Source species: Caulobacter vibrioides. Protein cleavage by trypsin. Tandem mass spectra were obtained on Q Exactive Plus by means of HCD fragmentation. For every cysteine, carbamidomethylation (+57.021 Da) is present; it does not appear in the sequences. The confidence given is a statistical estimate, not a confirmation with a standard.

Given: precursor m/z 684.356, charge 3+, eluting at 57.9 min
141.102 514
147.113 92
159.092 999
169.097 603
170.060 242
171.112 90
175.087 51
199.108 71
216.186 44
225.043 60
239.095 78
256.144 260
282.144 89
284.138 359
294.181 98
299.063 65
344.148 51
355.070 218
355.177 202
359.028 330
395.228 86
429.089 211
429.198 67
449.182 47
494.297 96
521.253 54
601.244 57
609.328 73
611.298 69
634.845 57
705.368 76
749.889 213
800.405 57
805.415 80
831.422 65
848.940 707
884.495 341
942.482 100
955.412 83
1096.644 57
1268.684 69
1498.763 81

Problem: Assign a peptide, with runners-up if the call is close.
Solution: APWPTTEGDLVFKDVTFK - high, 99%

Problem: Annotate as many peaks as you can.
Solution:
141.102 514 a2
147.113 92 y1
159.092 999 Imm-W
169.097 603 b2
170.060 242 none
171.112 90 internal-PT-CO
175.087 51 none
199.108 71 internal-PT
216.186 44 none
225.043 60 none
239.095 78 none
256.144 260 internal-PW-CO
282.144 89 none
284.138 359 internal-PW
294.181 98 y2
299.063 65 none
344.148 51 none
355.070 218 none
355.177 202 b3
359.028 330 none
395.228 86 y3
429.089 211 none
429.198 67 internal-PTTE
449.182 47 none
494.297 96 y4
521.253 54 none
601.244 57 internal-PTTEGD
609.328 73 y5
611.298 69 none
634.845 57 y11^2
705.368 76 none
749.889 213 y13^2
800.405 57 y14^2
805.415 80 none
831.422 65 none
848.940 707 y15^2
884.495 341 y7
942.482 100 none
955.412 83 b9
1096.644 57 y9
1268.684 69 y11
1498.763 81 y13